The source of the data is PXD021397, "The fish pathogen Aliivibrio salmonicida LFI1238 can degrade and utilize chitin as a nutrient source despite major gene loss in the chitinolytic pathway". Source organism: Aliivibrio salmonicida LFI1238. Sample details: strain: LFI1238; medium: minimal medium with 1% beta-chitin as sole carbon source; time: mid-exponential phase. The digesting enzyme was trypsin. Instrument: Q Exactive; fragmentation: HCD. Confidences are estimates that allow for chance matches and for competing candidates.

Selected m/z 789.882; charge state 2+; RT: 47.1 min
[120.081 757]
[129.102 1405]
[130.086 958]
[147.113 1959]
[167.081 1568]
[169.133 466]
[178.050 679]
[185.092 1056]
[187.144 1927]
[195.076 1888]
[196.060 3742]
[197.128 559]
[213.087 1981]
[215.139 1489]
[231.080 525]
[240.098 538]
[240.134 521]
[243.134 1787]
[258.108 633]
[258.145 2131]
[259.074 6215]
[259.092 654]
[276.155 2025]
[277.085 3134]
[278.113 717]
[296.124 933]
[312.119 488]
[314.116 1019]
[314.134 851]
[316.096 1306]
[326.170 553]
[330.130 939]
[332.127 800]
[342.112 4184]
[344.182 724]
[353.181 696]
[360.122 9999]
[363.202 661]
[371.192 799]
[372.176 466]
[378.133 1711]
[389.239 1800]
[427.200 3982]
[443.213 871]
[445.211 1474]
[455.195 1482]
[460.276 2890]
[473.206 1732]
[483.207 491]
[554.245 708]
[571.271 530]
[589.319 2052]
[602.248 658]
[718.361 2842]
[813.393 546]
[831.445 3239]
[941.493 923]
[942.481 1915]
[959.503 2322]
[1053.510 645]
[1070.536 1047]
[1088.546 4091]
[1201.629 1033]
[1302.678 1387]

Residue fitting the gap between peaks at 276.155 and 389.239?
They sit 113.084 apart, and that matches leucine or isoleucine (L/I) (residue mass 113.084).

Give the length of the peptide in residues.
Number of residues: 13.

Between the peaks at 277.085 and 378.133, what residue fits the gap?
They sit 101.048 apart, and that matches threonine (T) (residue mass 101.048).

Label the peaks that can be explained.
- b3-H2O, 360.122
- b2-H2O, 259.074
- y9, 1088.546
- y7, 831.445
- b2, 277.085
- y4, 460.276
- y6, 718.361
- y8, 959.503
- y2-H2O, 258.145
- y5, 589.319
- y2, 276.155
- b2-CH4SO, 213.087
- y1, 147.113
- internal-TL-CO, 187.144
- y8-NH3, 942.481
- y3, 389.239
- internal-LE, 243.134
- b4-H2O, 473.206
- b3, 378.133
- internal-TL, 215.139
- y1-H2O, 129.102
- y11, 1302.678
- y9-H2O, 1070.536
- y10, 1201.629
- y1-NH3, 130.086
- internal-EEA, 330.130
- y8-H2O, 941.493
- internal-LEEA, 443.213
- b3-CH4SO, 314.134
- internal-LEQ, 371.192
- internal-TLE, 344.182
- internal-LEQ-H2O, 353.181
- b5-H2O, 602.248
- internal-EE, 259.092
- internal-EQ, 258.108
- internal-TL-H2O, 197.128
- internal-TLE-H2O, 326.170
- internal-EQ-H2O, 240.098
- internal-EEA-H2O, 312.119
- internal-LEE, 372.176

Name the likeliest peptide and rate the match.
EM[+15.9949]TLEQLEEALEK - 99%